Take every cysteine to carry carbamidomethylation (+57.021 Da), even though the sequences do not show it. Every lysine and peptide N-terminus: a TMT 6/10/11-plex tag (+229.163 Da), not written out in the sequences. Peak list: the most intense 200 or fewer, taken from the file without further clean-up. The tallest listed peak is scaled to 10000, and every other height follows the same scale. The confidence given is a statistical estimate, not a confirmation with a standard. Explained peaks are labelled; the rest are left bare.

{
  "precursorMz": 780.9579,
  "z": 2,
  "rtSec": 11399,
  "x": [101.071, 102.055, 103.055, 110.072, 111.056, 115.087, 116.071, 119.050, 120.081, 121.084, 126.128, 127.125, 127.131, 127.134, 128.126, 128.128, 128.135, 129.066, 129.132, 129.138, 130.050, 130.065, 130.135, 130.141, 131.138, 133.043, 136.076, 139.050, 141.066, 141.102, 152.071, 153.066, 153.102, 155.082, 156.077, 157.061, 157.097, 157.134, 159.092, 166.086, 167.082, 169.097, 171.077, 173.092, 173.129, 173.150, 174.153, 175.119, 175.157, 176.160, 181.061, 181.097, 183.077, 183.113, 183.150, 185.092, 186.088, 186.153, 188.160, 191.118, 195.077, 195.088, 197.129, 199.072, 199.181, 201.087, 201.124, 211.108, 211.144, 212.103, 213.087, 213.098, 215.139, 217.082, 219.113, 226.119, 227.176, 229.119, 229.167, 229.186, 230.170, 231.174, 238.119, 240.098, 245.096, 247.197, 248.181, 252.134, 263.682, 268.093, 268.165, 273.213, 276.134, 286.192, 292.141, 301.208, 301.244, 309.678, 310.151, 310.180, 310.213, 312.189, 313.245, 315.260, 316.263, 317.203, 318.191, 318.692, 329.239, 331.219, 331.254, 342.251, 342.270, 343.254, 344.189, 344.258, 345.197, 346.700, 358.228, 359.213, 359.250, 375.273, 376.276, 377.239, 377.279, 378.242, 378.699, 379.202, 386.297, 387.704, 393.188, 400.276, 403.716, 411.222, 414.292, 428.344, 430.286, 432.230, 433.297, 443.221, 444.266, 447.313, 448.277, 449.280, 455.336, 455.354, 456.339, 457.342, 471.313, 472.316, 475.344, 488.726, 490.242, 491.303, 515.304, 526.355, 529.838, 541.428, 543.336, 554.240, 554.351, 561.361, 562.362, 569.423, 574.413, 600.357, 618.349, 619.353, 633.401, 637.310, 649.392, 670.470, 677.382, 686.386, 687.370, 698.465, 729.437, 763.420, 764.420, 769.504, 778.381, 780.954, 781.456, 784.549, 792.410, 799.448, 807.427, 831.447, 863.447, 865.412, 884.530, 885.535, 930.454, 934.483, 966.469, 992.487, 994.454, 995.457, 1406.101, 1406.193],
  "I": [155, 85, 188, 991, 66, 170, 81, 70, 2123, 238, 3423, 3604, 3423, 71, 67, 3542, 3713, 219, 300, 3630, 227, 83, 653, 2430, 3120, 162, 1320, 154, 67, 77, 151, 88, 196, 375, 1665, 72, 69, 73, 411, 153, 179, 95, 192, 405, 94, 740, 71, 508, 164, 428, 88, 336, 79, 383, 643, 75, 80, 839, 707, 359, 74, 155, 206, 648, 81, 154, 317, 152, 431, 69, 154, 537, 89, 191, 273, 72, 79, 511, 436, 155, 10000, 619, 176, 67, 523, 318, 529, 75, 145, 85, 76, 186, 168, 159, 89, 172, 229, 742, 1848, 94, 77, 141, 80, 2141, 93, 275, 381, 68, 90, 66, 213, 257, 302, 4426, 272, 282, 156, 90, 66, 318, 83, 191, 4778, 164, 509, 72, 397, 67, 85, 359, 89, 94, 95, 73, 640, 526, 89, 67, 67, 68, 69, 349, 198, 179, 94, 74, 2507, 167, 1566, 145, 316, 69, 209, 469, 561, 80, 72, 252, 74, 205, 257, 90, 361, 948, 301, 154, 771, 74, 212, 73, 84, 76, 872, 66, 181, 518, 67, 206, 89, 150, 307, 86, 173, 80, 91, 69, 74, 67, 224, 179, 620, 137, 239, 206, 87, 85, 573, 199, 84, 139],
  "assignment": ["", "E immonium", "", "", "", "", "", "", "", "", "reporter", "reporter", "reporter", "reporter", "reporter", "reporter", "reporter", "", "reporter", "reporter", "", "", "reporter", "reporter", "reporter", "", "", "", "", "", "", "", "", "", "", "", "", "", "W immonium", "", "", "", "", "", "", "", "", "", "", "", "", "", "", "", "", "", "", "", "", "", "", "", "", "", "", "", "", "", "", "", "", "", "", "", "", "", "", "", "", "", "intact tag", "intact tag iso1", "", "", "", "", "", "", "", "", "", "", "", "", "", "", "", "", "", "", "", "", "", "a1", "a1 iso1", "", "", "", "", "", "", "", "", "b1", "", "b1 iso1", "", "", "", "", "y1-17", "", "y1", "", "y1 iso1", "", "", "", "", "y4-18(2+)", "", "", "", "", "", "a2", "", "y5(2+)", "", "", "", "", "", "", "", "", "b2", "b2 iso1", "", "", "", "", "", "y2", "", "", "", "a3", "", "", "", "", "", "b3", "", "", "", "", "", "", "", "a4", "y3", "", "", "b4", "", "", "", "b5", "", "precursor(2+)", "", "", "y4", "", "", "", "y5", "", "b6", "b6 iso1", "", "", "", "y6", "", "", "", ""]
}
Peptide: LLIEADWDK, 0.99
PTMs: only the fixed ones; Chemical formula: C67[13C]8H119N13[15N]2O20; Calculated mass: 1559.8965 Da; Mass error: +3.0 ppm; Explained intensity: 59%; Bonds covered: 8 of 8; Source protein: Fe/B12 periplasmic-binding domain-containing protein (EMIHUDRAFT_54552, R1EBU0); Position in protein: 255-263; Precursor neutral mass: 1559.901 Da; Specificity: one end was not made by the enzyme

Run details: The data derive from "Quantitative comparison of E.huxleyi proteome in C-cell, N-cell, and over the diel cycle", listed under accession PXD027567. The sample under study is from Emiliania huxleyi. The digest was prepared with trypsin. Mass spectrometer: Q Exactive HF. Fragmentation method: HCD.